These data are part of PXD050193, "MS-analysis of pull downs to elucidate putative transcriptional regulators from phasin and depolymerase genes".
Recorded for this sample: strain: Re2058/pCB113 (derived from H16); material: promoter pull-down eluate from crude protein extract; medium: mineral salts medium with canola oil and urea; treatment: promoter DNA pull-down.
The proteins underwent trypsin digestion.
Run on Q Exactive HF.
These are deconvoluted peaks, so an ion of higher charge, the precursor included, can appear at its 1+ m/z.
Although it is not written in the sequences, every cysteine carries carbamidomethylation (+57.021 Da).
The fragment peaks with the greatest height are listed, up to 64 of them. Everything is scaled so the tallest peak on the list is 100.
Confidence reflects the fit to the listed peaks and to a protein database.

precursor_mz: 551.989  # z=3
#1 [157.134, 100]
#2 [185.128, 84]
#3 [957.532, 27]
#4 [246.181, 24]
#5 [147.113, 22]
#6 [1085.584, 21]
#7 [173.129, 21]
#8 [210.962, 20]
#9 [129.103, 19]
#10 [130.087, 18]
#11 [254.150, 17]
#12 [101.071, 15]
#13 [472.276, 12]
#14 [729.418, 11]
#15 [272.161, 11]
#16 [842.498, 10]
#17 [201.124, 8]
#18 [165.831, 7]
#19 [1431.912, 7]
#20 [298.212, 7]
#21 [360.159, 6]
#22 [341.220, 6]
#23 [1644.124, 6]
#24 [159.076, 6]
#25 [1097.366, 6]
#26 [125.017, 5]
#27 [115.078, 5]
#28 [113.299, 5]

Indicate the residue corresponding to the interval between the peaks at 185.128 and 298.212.
The observed gap, 113.084, agrees with the residue mass of leucine or isoleucine (L/I), 113.084.

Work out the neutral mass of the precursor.
Using (m/z − 1.00728) × 3, the mass is 1652.945 Da.

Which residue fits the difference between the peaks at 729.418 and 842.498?
The spacing of 113.080 matches leucine or isoleucine (L/I), whose residue mass is 113.084.

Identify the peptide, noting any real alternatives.
LAIASLQDLTRPEVK
Probability: 0.99

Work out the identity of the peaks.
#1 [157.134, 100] [a2]
#2 [185.128, 84] [b2]
#3 [957.532, 27] [y8]
#4 [246.181, 24] [y2]
#5 [147.113, 22] [y1]
#6 [1085.584, 21] [y9]
#7 [173.129, 21] [internal SL-CO]
#8 [210.962, 20] [?]
#9 [129.103, 19] [y1-H2O]
#10 [130.087, 18] [y1-NH3]
#11 [254.150, 17] [internal IAS-H2O]
#12 [101.071, 15] [imm Q]
#13 [472.276, 12] [y4]
#14 [729.418, 11] [y6]
#15 [272.161, 11] [internal IAS]
#16 [842.498, 10] [y7]
#17 [201.124, 8] [internal SL]
#18 [165.831, 7] [?]
#19 [1431.912, 7] [?]
#20 [298.212, 7] [b3]
#21 [360.159, 6] [?]
#22 [341.220, 6] [?]
#23 [1644.124, 6] [?]
#24 [159.076, 6] [internal AS]
#25 [1097.366, 6] [?]
#26 [125.017, 5] [?]
#27 [115.078, 5] [?]
#28 [113.299, 5] [?]

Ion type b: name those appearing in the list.
b2 and b3.

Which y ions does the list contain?
y1, y2, y4, y6, y7, y8 and y9.

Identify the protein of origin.
ABC-type transporter, periplasmic component: MolT family (modA, Q0KDU6), residues 123 to 137.

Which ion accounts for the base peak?
The identity of the m/z 157.134 peak is a2: the first 2 residues (LA), charge 1+, minus CO.